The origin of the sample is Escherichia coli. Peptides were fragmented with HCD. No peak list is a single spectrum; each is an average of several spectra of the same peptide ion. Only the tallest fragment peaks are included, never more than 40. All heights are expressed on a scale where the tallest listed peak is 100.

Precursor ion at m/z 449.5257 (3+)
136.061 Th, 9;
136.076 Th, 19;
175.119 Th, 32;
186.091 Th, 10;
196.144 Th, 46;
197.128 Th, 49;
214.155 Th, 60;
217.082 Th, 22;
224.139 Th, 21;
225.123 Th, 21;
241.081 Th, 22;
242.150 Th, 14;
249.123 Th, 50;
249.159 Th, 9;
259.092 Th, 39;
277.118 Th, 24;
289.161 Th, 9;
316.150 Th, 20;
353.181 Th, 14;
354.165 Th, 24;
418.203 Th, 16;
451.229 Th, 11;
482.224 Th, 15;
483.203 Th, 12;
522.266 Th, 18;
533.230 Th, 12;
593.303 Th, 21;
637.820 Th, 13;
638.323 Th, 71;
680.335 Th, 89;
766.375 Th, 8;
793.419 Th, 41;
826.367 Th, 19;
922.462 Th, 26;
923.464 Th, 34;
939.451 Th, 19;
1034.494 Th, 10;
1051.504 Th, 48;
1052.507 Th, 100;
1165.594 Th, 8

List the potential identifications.
QIEES[Phospho]SAAFER
Match probability: 0.90
Next best: QIEESS[Phospho]AAFER [0.10]

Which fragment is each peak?
- 175.119: y(1)
- 214.155: a(2)
- 224.139: b(2)-H2O
- 225.123: b(2)-NH3
- 242.150: b(2)
- 353.181: b(3)-H2O
- 354.165: b(3)-NH3
- 451.229: y(3)
- 482.224: b(4)-H2O
- 483.203: b(4)-NH3
- 522.266: y(4)
- 593.303: y(5)
- 680.335: y(6)

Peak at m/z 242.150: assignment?
The signal at m/z 242.150 is annotated b(2): the first 2 residues (QI), charge 1+.

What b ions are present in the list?
b2.

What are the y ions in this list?
y1, y3, y4, y5 and y6.